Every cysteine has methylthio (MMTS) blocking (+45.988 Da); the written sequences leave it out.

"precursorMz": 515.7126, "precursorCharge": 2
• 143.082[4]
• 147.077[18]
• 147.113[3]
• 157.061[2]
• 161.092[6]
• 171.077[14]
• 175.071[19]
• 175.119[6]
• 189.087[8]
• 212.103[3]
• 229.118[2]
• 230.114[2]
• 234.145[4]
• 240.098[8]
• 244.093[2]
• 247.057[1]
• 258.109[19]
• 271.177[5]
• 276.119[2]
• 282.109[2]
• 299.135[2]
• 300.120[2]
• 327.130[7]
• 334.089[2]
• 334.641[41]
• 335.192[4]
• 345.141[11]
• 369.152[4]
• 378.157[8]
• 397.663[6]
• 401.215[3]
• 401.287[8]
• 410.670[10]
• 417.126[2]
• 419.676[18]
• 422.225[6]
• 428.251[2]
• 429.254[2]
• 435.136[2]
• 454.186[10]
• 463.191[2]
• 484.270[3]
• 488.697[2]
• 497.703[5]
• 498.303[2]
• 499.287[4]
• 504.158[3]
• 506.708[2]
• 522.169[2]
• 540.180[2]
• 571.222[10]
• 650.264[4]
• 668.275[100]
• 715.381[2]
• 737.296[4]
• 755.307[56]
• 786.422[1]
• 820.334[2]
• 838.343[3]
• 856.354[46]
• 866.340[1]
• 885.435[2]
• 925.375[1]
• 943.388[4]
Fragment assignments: 147.113 is y1 +K, 234.145 is y2 +S, 335.192 is y3 +T, 422.225 is y4 +S, 571.222 is y5 +C, 668.275 is y6 +P, 334.641 is y6++, 755.307 is y7 +S, 378.157 is y7++, 856.354 is y8 +T, 943.388 is y9 +S, 175.071 is b2 +SS, 276.119 is b3 +T, 650.264 is y6-H2O, 737.296 is y7-H2O, 369.152 is y7-H2O++, 838.343 is y8-H2O, 419.676 is y8-H2O++, 925.375 is y9-H2O, 463.191 is y9-H2O++, 157.061 is b2-H2O, 258.109 is b3-H2O, 345.141 is b4-H2O, 147.077 is a2, 506.708 is precursor-H2O++, 161.092 is internal ST-CO, 171.077 is internal ST-H2O, 189.087 is internal ST, 247.057 is internal PC, 334.089 is internal SPC, 435.136 is internal TSPC, 522.169 is internal PCSTS
Best hit: SSTSPCSTSK
Conf.: secure, 99%
Modifications: only the fixed ones | Formula: C38H67N11O18S2 | Mass error: -0.0 ppm | Intensity explained: 78% | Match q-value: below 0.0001 | From protein: Nuclear receptor corepressor 1 (Ncor1, Q60974) | Location: 1001-1010 | Neutral mass: 1029.411 Da

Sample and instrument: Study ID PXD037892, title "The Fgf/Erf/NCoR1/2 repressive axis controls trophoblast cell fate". The sample comes from Mus musculus. Recorded for this sample: strain: TSGFP trophoblast stem cell line; material: trophoblast stem cells; genotype: Tbl1x-3xFlag overexpression; treatment: PD0325901; dose: 3 µM; extract: anti-FLAG co-immunoprecipitation of nuclear extract, on-bead digest; method: Orbitrap Fusion Lumos. Proteins were proteolysed with trypsin. The spectra were recorded with HCD fragmentation.